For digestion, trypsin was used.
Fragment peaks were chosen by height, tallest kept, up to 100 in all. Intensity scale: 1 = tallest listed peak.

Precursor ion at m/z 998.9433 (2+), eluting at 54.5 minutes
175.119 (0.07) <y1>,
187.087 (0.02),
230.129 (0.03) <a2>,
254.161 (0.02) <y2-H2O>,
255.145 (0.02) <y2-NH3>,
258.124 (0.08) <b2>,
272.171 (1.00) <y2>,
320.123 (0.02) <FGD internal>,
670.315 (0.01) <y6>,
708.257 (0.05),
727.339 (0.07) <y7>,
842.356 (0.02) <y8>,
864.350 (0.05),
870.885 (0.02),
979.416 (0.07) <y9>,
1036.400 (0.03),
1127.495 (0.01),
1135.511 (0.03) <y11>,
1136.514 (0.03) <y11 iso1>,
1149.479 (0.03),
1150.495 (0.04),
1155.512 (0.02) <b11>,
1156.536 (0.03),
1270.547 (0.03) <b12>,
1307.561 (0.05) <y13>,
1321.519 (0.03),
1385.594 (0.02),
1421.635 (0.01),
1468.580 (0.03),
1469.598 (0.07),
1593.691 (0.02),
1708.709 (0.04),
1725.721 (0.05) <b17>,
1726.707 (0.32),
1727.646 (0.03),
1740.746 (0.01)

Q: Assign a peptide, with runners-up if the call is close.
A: AWFGDLGDGVHDGGPEDPR - 0.99

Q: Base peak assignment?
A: That's y2 at m/z 272.171, in other words the last 2 residues (PR), charge 1+.

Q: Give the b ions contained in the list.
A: b2, b11, b12 and b17.

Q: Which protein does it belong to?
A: General stress protein FMN-binding split barrel domain-containing protein (SMACR_00802, A0A8S8ZZU6), residues 187 to 205.

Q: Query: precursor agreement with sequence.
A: theoretical_mz=998.9428; error=+0.5 ppm.